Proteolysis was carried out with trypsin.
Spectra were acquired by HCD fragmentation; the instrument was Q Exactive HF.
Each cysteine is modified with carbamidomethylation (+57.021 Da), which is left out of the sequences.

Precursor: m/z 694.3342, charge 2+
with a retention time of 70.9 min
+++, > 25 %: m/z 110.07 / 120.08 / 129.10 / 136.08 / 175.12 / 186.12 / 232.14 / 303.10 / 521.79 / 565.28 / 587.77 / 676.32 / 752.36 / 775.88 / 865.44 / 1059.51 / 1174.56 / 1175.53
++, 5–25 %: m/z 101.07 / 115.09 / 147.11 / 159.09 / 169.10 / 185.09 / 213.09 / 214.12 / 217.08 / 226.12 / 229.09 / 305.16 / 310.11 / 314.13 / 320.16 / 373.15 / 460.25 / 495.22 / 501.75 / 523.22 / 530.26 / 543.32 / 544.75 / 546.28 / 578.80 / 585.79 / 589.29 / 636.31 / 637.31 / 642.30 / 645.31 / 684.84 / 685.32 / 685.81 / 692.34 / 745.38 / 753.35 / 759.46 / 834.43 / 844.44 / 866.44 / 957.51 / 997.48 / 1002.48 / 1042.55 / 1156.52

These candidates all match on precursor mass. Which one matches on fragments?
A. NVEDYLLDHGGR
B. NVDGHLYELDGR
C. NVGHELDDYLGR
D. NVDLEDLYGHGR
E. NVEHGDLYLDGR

(B)

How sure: high, 99%
Labelled peaks: 232.14 = y2, 752.36 = y6, 186.12 = a2, 865.44 = y7, 175.12 = y1, 1174.56 = y10, 136.08 = imm. Y, 110.07 = imm. H, 587.77 = y10(2+), 1059.51 = y9, 685.81 = prec-NH3(2+), 685.32 = prec-H2O(2+), 495.22 = a5, 589.29 = y5, 523.22 = b5, 501.75 = y8(2+), 1156.52 = b10, 214.12 = b2, 637.31 = y11(2+), 636.31 = b6, 1002.48 = y8, 460.25 = y4, 310.11 = internal DGH, 530.26 = y9(2+)